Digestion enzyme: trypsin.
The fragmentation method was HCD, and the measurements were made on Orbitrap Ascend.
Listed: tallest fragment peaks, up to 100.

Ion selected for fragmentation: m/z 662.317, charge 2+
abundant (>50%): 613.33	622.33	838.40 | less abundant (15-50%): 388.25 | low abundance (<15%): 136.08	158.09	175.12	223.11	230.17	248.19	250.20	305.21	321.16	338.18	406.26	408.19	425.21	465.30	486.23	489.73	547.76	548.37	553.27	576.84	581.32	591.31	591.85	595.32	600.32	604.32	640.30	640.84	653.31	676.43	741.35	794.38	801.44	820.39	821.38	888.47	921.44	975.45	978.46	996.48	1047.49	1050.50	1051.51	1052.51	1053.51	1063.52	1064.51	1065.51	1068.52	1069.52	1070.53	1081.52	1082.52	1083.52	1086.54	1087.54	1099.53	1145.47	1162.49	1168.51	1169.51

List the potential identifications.
[TMTpro]-T[Phospho]PTSQSYR
Reliability: very high, 99%

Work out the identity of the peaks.
175.12 (y1 +R) | 338.18 (y2 +Y) | 425.21 (y3 +S) | 553.27 (y4 +Q) | 640.30 (y5 +S) | 741.35 (y6 +T) | 838.40 (y7 +P) | 486.23 (b1 +[TMTpro]-T[Phospho]) | 158.09 (y1-NH3) | 321.16 (y2-NH3) | 408.19 (y3-NH3) | 820.39 (y7-H2O) | 821.38 (y7-NH3) | 801.44 (b5-H3PO4) | 888.47 (b6-H3PO4) | 613.33 (p-H3PO4++) | 653.31 (p-H2O++) | 136.08 (immonium Y) | 305.21 (intact tag)

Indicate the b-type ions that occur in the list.
b1.

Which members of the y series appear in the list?
y1, y2, y3, y4, y5, y6 and y7.

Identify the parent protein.
Zinc finger protein 281 (ZNF281, Q9Y2X9), residues 888 to 895.